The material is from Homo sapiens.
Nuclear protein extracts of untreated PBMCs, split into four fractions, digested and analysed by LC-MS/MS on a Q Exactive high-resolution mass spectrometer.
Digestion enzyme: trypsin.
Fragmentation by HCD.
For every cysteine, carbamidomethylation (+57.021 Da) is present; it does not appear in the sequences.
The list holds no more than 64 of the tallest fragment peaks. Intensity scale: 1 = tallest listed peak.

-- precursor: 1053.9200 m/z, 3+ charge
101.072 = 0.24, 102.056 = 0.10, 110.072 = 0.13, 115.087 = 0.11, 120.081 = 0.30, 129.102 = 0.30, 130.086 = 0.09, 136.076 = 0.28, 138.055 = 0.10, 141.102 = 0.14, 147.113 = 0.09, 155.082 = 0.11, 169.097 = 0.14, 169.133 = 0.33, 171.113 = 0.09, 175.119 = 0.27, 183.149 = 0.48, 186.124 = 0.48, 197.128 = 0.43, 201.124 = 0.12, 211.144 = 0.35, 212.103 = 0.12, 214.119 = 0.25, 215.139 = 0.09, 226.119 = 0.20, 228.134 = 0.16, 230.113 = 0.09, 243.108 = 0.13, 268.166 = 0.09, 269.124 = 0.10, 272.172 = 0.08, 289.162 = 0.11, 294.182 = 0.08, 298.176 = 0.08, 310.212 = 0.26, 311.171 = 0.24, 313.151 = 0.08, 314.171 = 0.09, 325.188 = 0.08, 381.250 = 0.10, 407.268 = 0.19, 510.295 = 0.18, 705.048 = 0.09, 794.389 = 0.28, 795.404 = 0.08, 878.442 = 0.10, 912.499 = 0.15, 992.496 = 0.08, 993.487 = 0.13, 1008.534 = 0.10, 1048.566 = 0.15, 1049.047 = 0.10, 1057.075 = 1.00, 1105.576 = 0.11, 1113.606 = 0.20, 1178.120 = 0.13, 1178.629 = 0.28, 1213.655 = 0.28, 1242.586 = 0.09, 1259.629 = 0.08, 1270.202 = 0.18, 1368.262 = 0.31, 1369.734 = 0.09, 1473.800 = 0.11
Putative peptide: NVPLPVIAELPPKVSVFVPPRDGFFGNPR isolated at M+1
Confidence: 0.90
Runners-up: none close
Bonds covered: 13 of 28; Stretches of unproven order: N1-V2, P5-V6, P12-V18, P19-D22, G23-N27
Peak annotations: 102.06 -> Imm-E; 120.08 -> Imm-F; 175.12 -> y1; 186.12 -> a2; 214.12 -> b2; 269.12 -> internal GNP; 272.17 -> y2; 294.18 -> internal VPP; 310.21 -> internal VPL; 311.17 -> b3; 314.17 -> internal IAE; 381.25 -> internal PVIA; 407.27 -> internal VPLP; 510.30 -> internal PVIAE; 794.39 -> y7; 1008.53 -> y18++; 1048.57 -> y19-NH3++; 1057.08 -> y19++; 1113.61 -> y20++; 1178.12 -> y21++; 1178.63 -> y21++ isotope; 1213.66 -> y22++; 1242.59 -> y11-NH3; 1259.63 -> y11; 1270.20 -> y23++; 1368.26 -> y25++